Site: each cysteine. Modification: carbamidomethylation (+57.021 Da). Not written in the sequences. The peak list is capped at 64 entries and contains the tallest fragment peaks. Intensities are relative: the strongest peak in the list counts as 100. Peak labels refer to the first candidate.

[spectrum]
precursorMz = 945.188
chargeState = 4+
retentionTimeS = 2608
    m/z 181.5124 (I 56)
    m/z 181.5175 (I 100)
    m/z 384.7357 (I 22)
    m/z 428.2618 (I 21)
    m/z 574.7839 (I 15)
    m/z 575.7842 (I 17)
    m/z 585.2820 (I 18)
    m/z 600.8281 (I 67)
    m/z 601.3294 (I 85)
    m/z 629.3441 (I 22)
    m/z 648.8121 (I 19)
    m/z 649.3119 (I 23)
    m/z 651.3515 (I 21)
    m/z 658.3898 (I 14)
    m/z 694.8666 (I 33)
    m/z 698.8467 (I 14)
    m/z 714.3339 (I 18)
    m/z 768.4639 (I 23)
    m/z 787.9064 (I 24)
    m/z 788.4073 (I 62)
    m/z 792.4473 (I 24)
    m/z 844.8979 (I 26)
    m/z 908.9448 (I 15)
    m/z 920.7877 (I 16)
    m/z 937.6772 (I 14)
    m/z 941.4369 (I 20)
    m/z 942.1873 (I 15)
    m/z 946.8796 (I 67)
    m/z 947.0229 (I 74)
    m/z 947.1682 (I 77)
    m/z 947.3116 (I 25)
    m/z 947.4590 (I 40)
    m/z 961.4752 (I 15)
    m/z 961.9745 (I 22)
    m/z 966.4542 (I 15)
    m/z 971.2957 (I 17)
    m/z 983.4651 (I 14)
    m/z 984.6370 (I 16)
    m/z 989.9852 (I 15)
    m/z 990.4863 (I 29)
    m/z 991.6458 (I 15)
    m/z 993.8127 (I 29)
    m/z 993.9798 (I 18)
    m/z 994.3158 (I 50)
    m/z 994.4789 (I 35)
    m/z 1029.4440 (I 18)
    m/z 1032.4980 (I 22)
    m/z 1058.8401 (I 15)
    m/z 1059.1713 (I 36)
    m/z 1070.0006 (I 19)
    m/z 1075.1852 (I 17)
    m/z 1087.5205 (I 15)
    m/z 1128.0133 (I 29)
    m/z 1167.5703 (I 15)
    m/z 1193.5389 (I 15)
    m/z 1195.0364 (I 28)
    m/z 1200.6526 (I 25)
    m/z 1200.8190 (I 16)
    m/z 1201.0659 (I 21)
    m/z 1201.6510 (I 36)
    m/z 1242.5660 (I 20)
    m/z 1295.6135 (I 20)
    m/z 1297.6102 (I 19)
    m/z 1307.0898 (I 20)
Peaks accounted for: 428.2618 -> y4, 792.4473 -> y8, 1200.6526 -> y12, 600.8281 -> y12^2, 651.3515 -> y13^2, 694.8666 -> y14^2, 787.9064 -> y15^2, 966.4542 -> b8, 1295.6135 -> b11, 908.9448 -> y17-NH3^2, 574.7839 -> b10-H2O^2, 601.3294 -> y12^2 iso1, 1201.6510 -> y12 iso1
Candidate peptides:
- KGMMQYLNTVEVMDCGSQMWSTPPVDHGVAPVGR: 0.60
- something unlisted: 0.40

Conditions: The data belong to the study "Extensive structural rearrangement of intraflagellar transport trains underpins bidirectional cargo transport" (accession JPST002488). Origin (species): Chlamydomonas reinhardtii. Sample details: strain: CC-4422 (dhc1b-3, mt+); genotype: dhc1b-3 temperature-sensitive dynein-2 heavy chain mutant; material: cilia; treatment: 34 °C for 10 hours, in situ DSSO cross-linking; medium: Tris-acetate-phosphate (TAP); extract: DSSO cross-linked peptides, size exclusion chromatography fraction; fraction: SEC B2. Digestion of the proteins employed trypsin. The measurements were made on Orbitrap Eclipse.